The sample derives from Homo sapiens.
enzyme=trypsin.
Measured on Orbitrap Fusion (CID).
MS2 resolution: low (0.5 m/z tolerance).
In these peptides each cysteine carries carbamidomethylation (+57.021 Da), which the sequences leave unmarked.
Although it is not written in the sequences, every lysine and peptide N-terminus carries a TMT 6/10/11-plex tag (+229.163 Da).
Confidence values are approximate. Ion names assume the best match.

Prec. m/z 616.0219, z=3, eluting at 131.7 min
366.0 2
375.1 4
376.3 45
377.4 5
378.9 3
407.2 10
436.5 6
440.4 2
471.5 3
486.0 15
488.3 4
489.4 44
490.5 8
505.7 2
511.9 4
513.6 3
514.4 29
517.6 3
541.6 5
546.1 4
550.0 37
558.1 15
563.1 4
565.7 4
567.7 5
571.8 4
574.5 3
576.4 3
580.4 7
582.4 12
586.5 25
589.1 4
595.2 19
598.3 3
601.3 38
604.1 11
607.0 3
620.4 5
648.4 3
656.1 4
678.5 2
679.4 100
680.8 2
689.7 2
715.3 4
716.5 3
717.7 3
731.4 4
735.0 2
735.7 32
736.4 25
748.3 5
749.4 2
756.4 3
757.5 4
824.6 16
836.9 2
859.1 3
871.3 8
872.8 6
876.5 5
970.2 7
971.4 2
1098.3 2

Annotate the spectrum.
376.3 = y1 +K, 489.4 = y2 +I, 620.4 = y3 +M, 748.3 = y4 +Q, 876.5 = y6 +GA, 488.3 = y7²⁺ +V, 756.4 = b6, 871.3 = b7 +D, 486.0 = b8²⁺ +V, 514.4 = b9²⁺ +G, 550.0 = b10²⁺ +A, 679.4 = b12²⁺ +QM, 735.7 = b13²⁺ +I, 377.4 = y1 M+1, 490.5 = y2 M+1, 749.4 = y4 M+1

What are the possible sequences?
  ALAEAADVGAQMIK | very high, 99%

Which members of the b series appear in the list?
b6, b7, b8, b9, b10, b12 and b13.

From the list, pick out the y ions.
y1, y2, y3, y4, y6 and y7.

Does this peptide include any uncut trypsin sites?
Missed sites: 0.

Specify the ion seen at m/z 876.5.
The peak at m/z 876.5 is the ion y6, which here means the last 6 residues (GAQMIK), charge 1+.